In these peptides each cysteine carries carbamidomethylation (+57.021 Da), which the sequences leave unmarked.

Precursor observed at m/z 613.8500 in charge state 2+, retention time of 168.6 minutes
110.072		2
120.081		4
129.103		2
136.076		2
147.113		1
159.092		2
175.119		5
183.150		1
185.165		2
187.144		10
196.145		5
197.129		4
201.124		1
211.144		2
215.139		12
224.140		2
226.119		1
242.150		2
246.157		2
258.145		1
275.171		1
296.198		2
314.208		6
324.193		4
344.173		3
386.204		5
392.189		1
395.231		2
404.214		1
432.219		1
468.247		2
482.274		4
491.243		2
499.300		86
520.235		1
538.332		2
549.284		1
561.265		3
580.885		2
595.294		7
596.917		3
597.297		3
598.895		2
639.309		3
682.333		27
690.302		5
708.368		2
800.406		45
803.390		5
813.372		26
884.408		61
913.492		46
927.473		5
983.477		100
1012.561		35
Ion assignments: y1 (175.119) | y4 (499.300) | y6 (800.406) | y7 (913.492) | y8 (1012.561) | b2 (215.139) | b3 (314.208) | y4-17 (482.274) | y5-17 (597.297) | y6-17^2+ (392.189) | b2-18 (197.129) | b3-18 (296.198) | a2 (187.144) | imm(W) (159.092)
Peptide: TLVLWDPVQR
Probability correct: 0.99
Could also be: none
Error: +2.9 ppm; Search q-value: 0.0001; Order not shown by the fragments: T1-L2, W5-D6, P7-Q9

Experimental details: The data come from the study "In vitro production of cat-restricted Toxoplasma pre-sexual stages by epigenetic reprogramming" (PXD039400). The study covers Homo sapiens and Toxoplasma gondii RH. The peptides come from proteins digested with trypsin. Which instrument? Q Exactive HF.